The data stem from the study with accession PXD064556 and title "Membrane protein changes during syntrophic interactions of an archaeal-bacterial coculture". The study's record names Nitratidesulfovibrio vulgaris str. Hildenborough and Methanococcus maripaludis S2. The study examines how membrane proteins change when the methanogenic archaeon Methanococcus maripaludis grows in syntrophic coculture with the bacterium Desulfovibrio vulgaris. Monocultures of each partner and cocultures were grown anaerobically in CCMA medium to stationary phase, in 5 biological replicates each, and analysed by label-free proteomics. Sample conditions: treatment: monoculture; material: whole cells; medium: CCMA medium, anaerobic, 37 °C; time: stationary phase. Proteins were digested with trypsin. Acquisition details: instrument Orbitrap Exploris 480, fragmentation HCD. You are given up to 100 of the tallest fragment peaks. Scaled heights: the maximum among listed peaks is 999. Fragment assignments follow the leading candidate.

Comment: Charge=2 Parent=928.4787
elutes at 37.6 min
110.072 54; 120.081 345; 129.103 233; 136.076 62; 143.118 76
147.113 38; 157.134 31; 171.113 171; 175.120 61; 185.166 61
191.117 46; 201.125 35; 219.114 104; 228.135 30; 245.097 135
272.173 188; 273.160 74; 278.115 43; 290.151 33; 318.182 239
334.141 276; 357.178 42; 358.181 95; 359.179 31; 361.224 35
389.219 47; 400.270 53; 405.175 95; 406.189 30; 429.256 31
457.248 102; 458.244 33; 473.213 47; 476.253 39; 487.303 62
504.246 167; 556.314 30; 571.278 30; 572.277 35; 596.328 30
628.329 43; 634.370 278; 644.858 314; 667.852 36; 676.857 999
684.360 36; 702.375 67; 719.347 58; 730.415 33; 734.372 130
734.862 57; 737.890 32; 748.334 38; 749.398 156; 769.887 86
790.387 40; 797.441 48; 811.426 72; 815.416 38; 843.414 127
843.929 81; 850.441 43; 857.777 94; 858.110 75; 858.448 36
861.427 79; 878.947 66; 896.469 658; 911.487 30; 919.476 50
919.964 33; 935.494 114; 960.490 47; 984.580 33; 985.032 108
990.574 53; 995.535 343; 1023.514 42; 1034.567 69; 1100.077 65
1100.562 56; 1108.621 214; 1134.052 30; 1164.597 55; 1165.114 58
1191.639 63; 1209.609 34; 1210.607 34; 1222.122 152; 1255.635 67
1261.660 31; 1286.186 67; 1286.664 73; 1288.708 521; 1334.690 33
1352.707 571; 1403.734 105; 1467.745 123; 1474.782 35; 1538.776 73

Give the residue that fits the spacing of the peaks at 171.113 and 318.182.
Delta = 147.069; match: phenylalanine (F) (residue mass 147.068).

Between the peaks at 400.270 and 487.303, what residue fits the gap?
With a residue mass of 87.032, serine (S) matches the gap of 87.033.

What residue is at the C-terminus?
It is arginine (R).

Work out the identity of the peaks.
175.120 is y_1, 272.173 is y_2, 400.270 is y_3, 487.303 is y_4, 634.370 is y_5, 749.398 is y_6, 896.469 is y_7, 995.535 is y_8, 1108.621 is y_9, 628.329 is y_10++, 1352.707 is y_11, 676.857 is y_11++, 1467.745 is y_12, 734.372 is y_12++, 1538.776 is y_13, 769.887 is y_13++, 843.414 is y_14++, 878.947 is y_15++, 171.113 is b_2, 318.182 is b_3, 389.219 is b_4, 504.246 is b_5, 748.334 is b_7, 861.427 is b_8, 960.490 is b_9, 596.328 is y_10-CH4SO++, 1288.708 is y_11-CH4SO, 1334.690 is y_11-H2O, 644.858 is y_11-CH4SO++, 667.852 is y_11-H2O++, 1403.734 is y_12-CH4SO, 702.375 is y_12-CH4SO++, 1474.782 is y_13-CH4SO, 737.890 is y_13-CH4SO++, 811.426 is y_14-CH4SO++, 143.118 is a_2, 361.224 is a_4, 476.253 is a_5, 919.476 is p-H2O++, 919.964 is p-NH3++, 191.117 is int AF-CO, 219.114 is int AF, 245.097 is int PM(ox), 290.151 is int AFA, 334.141 is int FAD, 358.181 is int PM(ox)L, 457.248 is int PM(ox)LV, 719.347 is int PM(ox)LVFD, 120.081 is immonium F

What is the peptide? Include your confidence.
1. VAFADPM(ox)LVFDFSKPR	0.99

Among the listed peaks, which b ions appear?
b2, b3, b4, b5, b7, b8 and b9.

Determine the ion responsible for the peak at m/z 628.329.
For m/z 628.329, the assignment is y_10++: the last 10 residues (MLVFDFSKPR), charge 2+.

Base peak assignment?
That peak, m/z 676.857, is y_11++: the last 11 residues (PMLVFDFSKPR), charge 2+.